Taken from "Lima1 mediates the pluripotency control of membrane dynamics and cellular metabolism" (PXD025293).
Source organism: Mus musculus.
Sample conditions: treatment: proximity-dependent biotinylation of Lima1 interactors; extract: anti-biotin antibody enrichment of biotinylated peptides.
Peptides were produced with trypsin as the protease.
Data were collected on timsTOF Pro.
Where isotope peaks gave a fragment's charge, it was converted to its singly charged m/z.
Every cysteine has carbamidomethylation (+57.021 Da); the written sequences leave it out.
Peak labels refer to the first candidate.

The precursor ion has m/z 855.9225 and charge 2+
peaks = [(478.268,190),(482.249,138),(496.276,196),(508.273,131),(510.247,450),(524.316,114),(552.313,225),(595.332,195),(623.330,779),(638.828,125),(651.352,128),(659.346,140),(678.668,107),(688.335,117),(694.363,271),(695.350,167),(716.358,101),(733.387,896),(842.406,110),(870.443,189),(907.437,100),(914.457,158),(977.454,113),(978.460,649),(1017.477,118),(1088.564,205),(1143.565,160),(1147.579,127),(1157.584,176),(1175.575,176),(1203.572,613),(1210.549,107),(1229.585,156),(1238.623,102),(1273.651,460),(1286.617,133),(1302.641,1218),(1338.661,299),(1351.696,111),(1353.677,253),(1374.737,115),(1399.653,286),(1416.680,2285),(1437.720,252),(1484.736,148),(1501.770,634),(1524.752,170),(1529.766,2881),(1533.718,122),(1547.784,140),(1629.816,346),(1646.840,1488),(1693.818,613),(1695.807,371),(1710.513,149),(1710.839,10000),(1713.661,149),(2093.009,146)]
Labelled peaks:
mz,ion
508.273,y4
733.387,y6 +PQ
870.443,y7 +H
1017.477,y8 +M[+15.9949]
1338.661,y11 +HIA
1437.720,y12 +V
1524.752,y13 +S
510.247,b4
623.330,b5 +I
694.363,b6 +A
978.460,b8 +M[+15.9949]H
1203.572,b10 +PQ
1302.641,b11 +V
1416.680,b12 +N
1529.766,b13 +I
716.358,y6-NH3
914.457,b8-CH4SO
1399.653,b12-NH3
482.249,a4
595.332,a5
1175.575,a10
1501.770,a13
1710.839,precursor
552.313,internal-PQVNI
Candidate peptides:
  WSVHIAM[+15.9949]HPQVNIY 99%
Formula: C79H115N21O20S; Explained intensity: 76%; Neutral mass: 1709.830 Da; Order taken from the database: P9-Q10